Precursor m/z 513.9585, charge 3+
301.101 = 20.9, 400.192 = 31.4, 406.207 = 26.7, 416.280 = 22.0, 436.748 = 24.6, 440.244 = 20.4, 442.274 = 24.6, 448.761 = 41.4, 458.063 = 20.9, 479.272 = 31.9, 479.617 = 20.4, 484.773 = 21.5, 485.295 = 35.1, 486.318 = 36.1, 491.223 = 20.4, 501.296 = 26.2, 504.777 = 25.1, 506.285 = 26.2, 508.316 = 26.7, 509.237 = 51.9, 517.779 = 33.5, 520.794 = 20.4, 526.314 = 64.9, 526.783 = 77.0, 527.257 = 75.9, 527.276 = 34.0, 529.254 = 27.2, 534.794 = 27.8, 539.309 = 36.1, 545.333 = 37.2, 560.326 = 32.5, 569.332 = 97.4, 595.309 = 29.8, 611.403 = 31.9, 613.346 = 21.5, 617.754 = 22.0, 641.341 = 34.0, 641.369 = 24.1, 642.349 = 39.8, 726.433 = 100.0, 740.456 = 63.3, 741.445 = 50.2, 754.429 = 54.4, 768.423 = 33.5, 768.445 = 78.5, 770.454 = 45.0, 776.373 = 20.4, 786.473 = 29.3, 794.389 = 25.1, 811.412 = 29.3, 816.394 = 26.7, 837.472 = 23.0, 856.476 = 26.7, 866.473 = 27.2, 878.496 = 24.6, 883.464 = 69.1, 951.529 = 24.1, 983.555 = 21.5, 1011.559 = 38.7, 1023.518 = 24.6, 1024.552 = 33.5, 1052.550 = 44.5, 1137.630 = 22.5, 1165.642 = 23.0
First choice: (-17.03)-QATKDAGRIAGLEVK
Confidence: 0.90
Modified residues: cyclisation to pyroglutamate on the N-terminus
Calculated monoisotopic mass: 1538.8417 Da
Error: +7.8 ppm
Matched intensity: 19%
Bonds covered: 5 of 14
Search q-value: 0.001
Fragment annotation: 406.21 b8²⁺, 509.24 b5-H2O, 517.78 b11-H2O²⁺, 526.78 b11²⁺, 527.26 b5, 545.33 y5, 794.39 b8-NH3, 811.41 b8, 1052.55 b11, 1165.64 b12

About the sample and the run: The protease used was trypsin.